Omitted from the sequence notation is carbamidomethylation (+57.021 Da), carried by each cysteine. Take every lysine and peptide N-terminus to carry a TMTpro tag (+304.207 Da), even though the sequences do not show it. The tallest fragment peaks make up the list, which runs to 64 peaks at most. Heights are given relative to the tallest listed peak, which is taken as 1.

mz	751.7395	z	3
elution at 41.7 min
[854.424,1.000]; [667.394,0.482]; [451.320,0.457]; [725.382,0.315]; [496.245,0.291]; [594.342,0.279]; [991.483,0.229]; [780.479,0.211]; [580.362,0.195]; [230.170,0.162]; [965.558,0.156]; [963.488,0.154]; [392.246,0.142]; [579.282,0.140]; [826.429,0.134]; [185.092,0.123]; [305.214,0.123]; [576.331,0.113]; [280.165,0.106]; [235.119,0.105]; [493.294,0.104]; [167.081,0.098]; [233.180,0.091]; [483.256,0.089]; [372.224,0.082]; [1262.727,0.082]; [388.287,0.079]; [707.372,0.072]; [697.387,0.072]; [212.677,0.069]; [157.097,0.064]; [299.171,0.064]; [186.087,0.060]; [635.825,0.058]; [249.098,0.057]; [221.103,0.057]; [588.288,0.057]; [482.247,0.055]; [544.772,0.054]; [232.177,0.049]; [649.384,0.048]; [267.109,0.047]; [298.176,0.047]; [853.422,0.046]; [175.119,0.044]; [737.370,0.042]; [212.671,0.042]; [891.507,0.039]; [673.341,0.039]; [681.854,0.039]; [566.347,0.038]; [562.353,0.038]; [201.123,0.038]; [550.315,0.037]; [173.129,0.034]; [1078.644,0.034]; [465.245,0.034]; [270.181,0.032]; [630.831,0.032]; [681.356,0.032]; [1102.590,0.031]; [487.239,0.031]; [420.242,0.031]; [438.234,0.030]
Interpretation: STTMEHPSLGQLSEK [0.99]
Chemical formula: C84[13C]14H163N21[15N]4O32S | Monoisotopic mass: 2252.1968 Da | Precursor error: -0.0 ppm | Bonds covered: 14 of 14 | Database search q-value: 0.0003 | From protein: Integrin beta (Itgb8, A0ABK0L719) | Order not fixed by the main ion series: none
Assignments: 854.424 = b5+, 667.394 = y3+, 451.320 = y1+, 725.382 = b4+, 496.245 = b6++, 594.342 = b3+, 991.483 = b6+, 780.479 = y4+, 580.362 = y2+, 965.558 = y6+, 963.488 = a6+, 392.246 = b1+, 579.282 = b8-H2O++, 826.429 = a5+, 185.092 = internal PS, 305.214 = cleaved tag, 576.331 = b3-H2O+, 280.165 = internal PSL-H2O, 235.119 = internal HP, 493.294 = b2+, 167.081 = internal PS-H2O, 483.256 = internal PSLGQ, 1262.727 = y9+, 707.372 = b4-H2O+, 697.387 = a4+, 157.097 = internal PS-CO, 299.171 = internal LGQ, 186.087 = internal GQ, 635.825 = b9-H2O++, 249.098 = internal EH-H2O, 588.288 = b8++, 544.772 = b7++, 649.384 = y3-H2O+, 267.109 = internal EH, 298.176 = internal PSL, 737.370 = b11++, 891.507 = y5-NH3+, 673.341 = b10++, 566.347 = a3+, 562.353 = y2-H2O+, 201.123 = internal SL, 173.129 = internal SL-CO, 1078.644 = y7+, 487.239 = b6-H2O++

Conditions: This sample is of Rattus norvegicus origin. Recorded for this sample: material: whole brain. The sample was digested using trypsin. Data were collected with HCD fragmentation on Orbitrap Fusion.